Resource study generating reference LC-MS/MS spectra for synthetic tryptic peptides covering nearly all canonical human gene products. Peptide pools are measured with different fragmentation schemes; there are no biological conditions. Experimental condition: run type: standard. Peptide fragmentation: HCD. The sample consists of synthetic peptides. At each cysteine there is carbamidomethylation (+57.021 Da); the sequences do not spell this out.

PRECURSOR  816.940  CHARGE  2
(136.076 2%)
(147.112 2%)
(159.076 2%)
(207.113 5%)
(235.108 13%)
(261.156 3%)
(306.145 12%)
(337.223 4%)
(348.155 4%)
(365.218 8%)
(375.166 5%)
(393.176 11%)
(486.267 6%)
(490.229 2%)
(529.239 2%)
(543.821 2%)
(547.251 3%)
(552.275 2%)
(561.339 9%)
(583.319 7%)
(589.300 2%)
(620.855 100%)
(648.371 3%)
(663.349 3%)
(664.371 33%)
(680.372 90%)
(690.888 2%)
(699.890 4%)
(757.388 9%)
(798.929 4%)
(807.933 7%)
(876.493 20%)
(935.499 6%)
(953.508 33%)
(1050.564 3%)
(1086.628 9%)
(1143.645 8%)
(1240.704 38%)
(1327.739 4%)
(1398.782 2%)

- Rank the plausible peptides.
  AYASPGPLPVPPPQNK, very strong

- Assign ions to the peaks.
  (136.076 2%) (immonium Y)
(147.112 2%) (y1)
(159.076 2%) (AS internal)
(207.113 5%) (a2)
(235.108 13%) (b2)
(261.156 3%) (y2)
(306.145 12%) (b3)
(337.223 4%) (unassigned)
(348.155 4%) (unassigned)
(365.218 8%) (PGPL internal)
(375.166 5%) (b4-18)
(393.176 11%) (b4)
(486.267 6%) (y4)
(490.229 2%) (b5)
(529.239 2%) (b6-18)
(543.821 2%) (y10^2)
(547.251 3%) (b6)
(552.275 2%) (unassigned)
(561.339 9%) (PGPLPV internal)
(583.319 7%) (y5)
(589.300 2%) (unassigned)
(620.855 100%) (y12^2)
(648.371 3%) (unassigned)
(663.349 3%) (y6-17)
(664.371 33%) (y13^2)
(680.372 90%) (y6)
(690.888 2%) (y14-18^2)
(699.890 4%) (y14^2)
(757.388 9%) (b8)
(798.929 4%) (unassigned)
(807.933 7%) (parent-18^2)
(876.493 20%) (y8)
(935.499 6%) (b10-18)
(953.508 33%) (b10)
(1050.564 3%) (b11)
(1086.628 9%) (y10)
(1143.645 8%) (y11)
(1240.704 38%) (y12)
(1327.739 4%) (y13)
(1398.782 2%) (y14)

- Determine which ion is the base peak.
  You are looking at y12^2 at m/z 620.855, which corresponds to the last 12 residues (PGPLPVPPPQNK), charge 2+.

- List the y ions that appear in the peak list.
  y1, y2, y4, y5, y6, y8, y10, y11, y12, y13 and y14.

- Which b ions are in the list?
  b2, b3, b4, b5, b6, b8, b10 and b11.